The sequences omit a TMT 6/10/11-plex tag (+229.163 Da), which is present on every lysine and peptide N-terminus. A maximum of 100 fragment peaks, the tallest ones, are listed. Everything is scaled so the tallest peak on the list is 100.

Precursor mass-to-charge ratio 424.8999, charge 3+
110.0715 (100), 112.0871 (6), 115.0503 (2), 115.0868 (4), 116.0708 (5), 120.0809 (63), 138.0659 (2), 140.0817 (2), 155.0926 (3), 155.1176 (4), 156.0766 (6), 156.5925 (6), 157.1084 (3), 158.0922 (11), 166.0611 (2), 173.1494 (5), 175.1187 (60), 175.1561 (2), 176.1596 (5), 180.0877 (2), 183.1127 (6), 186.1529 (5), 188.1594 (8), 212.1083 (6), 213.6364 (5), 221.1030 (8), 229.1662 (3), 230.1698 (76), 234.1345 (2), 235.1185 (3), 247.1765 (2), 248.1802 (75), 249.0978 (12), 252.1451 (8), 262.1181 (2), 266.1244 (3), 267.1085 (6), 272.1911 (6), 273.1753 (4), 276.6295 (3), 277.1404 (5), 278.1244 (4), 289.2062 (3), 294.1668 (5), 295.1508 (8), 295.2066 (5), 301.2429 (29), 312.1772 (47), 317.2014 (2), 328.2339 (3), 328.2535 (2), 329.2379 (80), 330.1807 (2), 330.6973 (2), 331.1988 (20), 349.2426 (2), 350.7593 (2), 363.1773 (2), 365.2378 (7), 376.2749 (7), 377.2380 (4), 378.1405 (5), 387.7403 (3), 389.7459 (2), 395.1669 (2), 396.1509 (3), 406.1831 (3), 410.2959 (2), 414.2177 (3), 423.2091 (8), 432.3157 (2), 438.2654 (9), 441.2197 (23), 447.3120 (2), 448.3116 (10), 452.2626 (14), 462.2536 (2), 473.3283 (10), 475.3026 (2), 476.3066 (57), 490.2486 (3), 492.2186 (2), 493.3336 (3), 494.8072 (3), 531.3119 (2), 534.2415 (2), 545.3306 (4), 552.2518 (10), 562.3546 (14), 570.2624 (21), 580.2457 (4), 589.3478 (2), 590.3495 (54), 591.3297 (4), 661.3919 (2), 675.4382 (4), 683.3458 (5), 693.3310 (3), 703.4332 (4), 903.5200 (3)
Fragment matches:
| m/z | ion |
|---|---|
| 175.1187 | y1 +R |
| 312.1772 | y2 +H |
| 156.5925 | y2^2 |
| 441.2197 | y3 +E |
| 570.2624 | y4 +E |
| 683.3458 | y5 +L |
| 329.2379 | b1 +V |
| 476.3066 | b2 +F |
| 590.3495 | b3 +N |
| 703.4332 | b4 +L |
| 157.1084 | y1-H2O |
| 158.0922 | y1-NH3 |
| 294.1668 | y2-H2O |
| 295.1508 | y2-NH3 |
| 423.2091 | y3-H2O |
| 212.1083 | y3-H2O^2 |
| 552.2518 | y4-H2O |
| 276.6295 | y4-H2O^2 |
| 301.2429 | a1 |
| 448.3116 | a2 |
| 562.3546 | a3 |
| 675.4382 | a4 |
| 249.0978 | int. EH-H2O |
| 262.1181 | int. FN |
| 267.1085 | int. EH |
| 378.1405 | int. EEH-H2O |
| 396.1509 | int. EEH |
| 110.0715 | H immonium |
| 112.0871 | R-NH3 immonium |
| 120.0809 | F immonium |
| 230.1698 | cleaved tag |
Proposed sequence: VFNLEEHR
Confidence: firm, 99%
Close rivals: none in contention
Modified residues: only the fixed ones; Molecular formula: C54[13C]4H90N15[15N]O16; Mass error: -3.7 ppm; Matched intensity: 68%; Backbone bonds with an ion: 7 of 7; Precursor neutral mass: 1271.678 Da

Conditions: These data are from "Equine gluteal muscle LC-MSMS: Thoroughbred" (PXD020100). The sample was taken from Equus caballus. Sample details: strain: Thoroughbred; material: gluteus medius muscle; mixed groups: 5 RER-susceptible and 5 control horses in one TMT11 multiplex. Cleavage enzyme: trypsin. Measured on Q Exactive HF.